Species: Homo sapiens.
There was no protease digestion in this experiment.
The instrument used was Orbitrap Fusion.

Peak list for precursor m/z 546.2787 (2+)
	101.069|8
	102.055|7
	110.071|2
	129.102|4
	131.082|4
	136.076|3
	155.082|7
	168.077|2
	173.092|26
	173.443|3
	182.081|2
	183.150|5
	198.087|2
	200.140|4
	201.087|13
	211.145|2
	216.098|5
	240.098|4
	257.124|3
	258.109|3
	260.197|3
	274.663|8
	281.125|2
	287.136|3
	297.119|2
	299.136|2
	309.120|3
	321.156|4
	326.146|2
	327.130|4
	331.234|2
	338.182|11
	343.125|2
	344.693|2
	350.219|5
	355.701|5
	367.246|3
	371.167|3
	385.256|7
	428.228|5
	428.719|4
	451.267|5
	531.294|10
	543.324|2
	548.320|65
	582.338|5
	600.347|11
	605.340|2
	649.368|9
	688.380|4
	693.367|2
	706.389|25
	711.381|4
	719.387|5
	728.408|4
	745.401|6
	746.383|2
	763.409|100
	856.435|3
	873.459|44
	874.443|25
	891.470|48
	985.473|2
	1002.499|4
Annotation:
182.081 y1 +Y
338.182 y2 +R
451.267 y3 +I
548.320 y4 +P
649.368 y5 +T
706.389 y6 +G
763.409 y7 +G
891.470 y8 +Q
201.087 b2 +AE
321.156 y2-17
531.294 y4-17
688.380 y6-18
344.693 y6-18^2
745.401 y7-18
746.383 y7-17
873.459 y8-18
874.443 y8-17
1002.499 y9-18
173.092 a2
183.150 PI-28 internal
198.087 GGT-18 internal
211.145 PI internal
216.098 GGT internal
240.098 EQ-18 internal
258.109 EQ internal
367.246 PIR internal
102.055 imm. E
136.076 imm. Y
Top candidate: AEQGGTPIRY
Confidence: firm
Precursor mass error: +1.9 ppm
Intensity explained: 76%
Bond coverage: 8 of 9
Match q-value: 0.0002
Species: Homo sapiens
Precursor neutral mass: 1090.543 Da
Stretches of unproven order: A1-E2